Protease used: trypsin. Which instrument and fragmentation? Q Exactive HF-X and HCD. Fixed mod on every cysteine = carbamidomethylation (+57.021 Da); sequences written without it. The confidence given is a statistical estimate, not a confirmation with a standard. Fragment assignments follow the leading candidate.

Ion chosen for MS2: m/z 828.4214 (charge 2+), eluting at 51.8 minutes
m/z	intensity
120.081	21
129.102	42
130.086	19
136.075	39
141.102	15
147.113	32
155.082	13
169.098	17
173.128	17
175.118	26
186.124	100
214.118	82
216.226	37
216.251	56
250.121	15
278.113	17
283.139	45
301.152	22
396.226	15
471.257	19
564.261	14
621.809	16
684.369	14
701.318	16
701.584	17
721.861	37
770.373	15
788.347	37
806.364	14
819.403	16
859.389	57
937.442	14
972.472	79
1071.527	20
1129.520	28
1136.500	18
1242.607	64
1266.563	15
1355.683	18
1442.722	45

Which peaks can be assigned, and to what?
* 147.113 = y1
* 564.261 = y5
* 701.318 = y6
* 788.347 = y7
* 859.389 = y8
* 972.472 = y9
* 1071.527 = y10
* 1242.607 = y12
* 621.809 = y12^2
* 1355.683 = y13
* 1442.722 = y14
* 721.861 = y14^2
* 214.118 = b2
* 301.152 = b3
* 471.257 = b5
* 684.369 = b7
* 129.102 = y1-18
* 130.086 = y1-17
* 283.139 = b3-18
* 396.226 = b4-18
* 186.124 = a2
* 819.403 = precursor-18^2

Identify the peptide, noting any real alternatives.
NVSLGNVLASHSSNEK - almost certain

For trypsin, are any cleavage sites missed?
None were missed.

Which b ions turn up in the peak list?
b2, b3, b5 and b7.